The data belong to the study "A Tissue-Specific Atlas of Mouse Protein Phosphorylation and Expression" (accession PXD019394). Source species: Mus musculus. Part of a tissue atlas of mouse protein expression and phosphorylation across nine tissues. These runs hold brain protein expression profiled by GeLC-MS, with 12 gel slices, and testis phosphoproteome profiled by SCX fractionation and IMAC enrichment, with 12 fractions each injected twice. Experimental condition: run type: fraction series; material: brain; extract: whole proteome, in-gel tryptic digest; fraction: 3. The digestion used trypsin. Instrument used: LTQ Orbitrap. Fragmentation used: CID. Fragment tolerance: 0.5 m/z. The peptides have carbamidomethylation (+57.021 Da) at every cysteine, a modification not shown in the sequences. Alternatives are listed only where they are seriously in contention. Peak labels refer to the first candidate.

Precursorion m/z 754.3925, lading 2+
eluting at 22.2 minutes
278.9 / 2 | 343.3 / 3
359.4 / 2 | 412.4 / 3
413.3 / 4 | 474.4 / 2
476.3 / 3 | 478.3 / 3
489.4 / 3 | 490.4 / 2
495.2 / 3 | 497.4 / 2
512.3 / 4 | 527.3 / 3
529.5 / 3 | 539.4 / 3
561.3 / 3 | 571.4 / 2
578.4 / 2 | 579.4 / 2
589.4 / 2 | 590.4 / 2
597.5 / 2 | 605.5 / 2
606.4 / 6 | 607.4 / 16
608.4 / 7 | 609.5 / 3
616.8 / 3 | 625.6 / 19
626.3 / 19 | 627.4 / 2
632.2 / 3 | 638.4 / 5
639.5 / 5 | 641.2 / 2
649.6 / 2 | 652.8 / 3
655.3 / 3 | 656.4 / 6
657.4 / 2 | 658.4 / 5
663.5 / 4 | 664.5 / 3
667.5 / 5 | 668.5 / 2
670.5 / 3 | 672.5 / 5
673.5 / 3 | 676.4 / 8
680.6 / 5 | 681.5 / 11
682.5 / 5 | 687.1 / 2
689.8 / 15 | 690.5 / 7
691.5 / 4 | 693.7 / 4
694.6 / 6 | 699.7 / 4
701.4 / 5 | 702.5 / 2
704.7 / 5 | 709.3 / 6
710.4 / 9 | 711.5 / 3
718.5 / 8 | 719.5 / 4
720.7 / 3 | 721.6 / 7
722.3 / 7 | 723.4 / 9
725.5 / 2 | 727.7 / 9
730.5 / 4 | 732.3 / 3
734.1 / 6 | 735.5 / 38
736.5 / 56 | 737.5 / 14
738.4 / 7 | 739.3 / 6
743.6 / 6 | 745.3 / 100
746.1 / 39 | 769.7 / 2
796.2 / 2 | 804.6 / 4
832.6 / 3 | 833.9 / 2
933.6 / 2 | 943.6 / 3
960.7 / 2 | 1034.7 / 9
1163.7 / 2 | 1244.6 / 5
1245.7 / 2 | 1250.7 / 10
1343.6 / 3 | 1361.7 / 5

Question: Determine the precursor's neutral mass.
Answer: Evaluating 2 × (m/z − 1.00728) gives 1506.770 Da.

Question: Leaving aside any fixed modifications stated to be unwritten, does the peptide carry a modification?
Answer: No reportable modification.

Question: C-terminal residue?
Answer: K (lysine).

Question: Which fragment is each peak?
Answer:
625.6: y11²⁺
658.4: y6-H2O
689.8: y12²⁺
745.3: parent-H2O²⁺
933.6: y8
1034.7: y9
1163.7: y10
1244.6: b11-H2O
1250.7: y11

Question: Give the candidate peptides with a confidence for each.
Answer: EKSETEKETSLVK - 99%

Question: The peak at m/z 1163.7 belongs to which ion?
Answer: The ion at m/z 1163.7 is y10, corresponding to the last 10 residues (ETEKETSLVK), charge 1+.

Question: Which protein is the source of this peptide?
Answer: Centrosomal protein of 170 kDa (Cep170, Q6A065), residues 722 to 734.